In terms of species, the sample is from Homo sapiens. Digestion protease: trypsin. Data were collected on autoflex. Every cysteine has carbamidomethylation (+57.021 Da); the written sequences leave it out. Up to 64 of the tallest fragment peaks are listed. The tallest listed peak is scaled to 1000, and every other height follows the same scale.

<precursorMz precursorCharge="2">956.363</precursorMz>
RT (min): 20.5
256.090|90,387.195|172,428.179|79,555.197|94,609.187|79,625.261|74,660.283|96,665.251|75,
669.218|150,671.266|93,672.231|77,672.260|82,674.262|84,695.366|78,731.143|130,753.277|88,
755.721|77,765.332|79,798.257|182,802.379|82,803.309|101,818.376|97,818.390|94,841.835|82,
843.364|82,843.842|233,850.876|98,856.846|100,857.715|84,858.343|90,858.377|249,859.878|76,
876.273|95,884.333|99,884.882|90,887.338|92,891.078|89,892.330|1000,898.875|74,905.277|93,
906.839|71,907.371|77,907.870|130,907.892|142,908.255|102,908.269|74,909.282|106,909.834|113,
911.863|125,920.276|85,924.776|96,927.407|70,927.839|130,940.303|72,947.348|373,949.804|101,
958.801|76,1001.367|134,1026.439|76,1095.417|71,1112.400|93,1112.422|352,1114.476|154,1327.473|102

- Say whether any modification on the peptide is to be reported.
  Yes, the peptide is modified: phosphorylation on S15.

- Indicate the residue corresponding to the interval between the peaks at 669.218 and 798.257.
  That is a gap of 129.039, so it matches glutamate (E) (residue mass 129.043).

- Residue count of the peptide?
  Residues: 18.

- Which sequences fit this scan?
  GAPSQDDESGGIEDS(ph)PDR (very strong, 99%)

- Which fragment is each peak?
  892.330 is y16(2+) | 947.348 is precursor-H2O(2+) | 1112.422 is y10 | 798.257 is y6 | 387.195 is y3 | 1114.476 is b12 | 669.218 is y5 | 1001.367 is b11 | 907.870 is precursor-H3PO4(2+) 13C | 927.839 is y17(2+) | 671.266 is b7 | 887.338 is b9 | 843.364 is y16-H3PO4(2+) | 907.371 is precursor-H3PO4(2+) | 1095.417 is y10-NH3 | 927.407 is y9-H3PO4

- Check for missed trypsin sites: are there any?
  Missed cleavages: none.